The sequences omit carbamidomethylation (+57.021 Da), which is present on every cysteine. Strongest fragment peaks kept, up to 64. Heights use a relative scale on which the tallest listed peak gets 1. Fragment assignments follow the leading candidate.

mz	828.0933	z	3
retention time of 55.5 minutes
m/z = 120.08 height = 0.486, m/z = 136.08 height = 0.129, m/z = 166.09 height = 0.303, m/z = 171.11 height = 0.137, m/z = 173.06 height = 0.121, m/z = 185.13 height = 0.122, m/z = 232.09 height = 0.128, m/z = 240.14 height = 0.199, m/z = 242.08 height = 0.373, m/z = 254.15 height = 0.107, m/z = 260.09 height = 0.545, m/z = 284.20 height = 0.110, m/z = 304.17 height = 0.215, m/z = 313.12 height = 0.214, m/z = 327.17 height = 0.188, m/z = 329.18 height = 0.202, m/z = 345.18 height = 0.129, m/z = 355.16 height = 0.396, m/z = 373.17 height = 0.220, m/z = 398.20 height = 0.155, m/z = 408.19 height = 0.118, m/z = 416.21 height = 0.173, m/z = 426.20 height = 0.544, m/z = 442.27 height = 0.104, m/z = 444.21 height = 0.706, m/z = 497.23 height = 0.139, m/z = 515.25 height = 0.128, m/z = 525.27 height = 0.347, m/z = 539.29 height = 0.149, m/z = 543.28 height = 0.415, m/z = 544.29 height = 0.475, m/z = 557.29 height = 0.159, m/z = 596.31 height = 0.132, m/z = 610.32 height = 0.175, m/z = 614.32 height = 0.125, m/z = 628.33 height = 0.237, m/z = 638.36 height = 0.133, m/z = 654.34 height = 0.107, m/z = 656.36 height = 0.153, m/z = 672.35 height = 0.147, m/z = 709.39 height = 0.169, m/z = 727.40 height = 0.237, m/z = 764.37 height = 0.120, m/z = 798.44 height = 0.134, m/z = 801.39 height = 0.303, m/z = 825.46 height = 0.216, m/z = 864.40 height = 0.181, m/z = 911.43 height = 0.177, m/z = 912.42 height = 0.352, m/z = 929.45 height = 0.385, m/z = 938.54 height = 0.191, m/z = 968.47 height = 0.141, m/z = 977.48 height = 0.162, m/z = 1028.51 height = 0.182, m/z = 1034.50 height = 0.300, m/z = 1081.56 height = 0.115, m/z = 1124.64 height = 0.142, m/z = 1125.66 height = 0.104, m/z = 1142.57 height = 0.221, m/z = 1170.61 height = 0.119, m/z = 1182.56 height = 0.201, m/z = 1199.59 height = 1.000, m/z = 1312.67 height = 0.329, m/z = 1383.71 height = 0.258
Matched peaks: 166.09 y1 +F, 544.29 y5, 672.35 y6 +Q, 801.39 y7 +E, 929.45 y8 +Q, 1028.51 y9 +V, 1142.57 y10 +N, 1199.59 y11 +G, 1312.67 y12 +I, 1383.71 y13 +A, 173.06 b2 +DG, 260.09 b3 +S, 373.17 b4 +I, 444.21 b5 +A, 543.28 b6 +V, 656.36 b7 +L, 727.40 b8 +A, 1170.61 b13, 911.43 y8-H2O, 912.42 y8-NH3, 1182.56 y11-NH3, 242.08 b3-H2O, 355.16 b4-H2O, 426.20 b5-H2O, 525.27 b6-H2O, 638.36 b7-H2O, 709.39 b8-H2O, 968.47 b11-H2O, 1081.56 b12-H2O, 232.09 a3, 345.18 a4, 416.21 a5, 171.11 AV internal, 185.13 IA internal, 284.20 IAV internal, 329.18 GSIA internal, 120.08 immonium F
Candidates, best first:
  DGSIAVLADGSLAIGNVQEQHAGLF (very strong, 99%)
Modifications: none; Chemical formula: C108H172N30O37; Theoretical neutral mass: 2481.2500 Da; Precursor error: +3.3 ppm; Cleavages seen: 17 of 24; From protein: Amphoterin-induced protein 3 (AMIGO3, Q86WK7); Position in protein: 326-350; Precursor neutral mass: 2481.258 Da; Residues whose order the peaks leave open: D1-G2, D9-L12, H21-L24

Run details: Organism: Homo sapiens. Peptides were fragmented with HCD.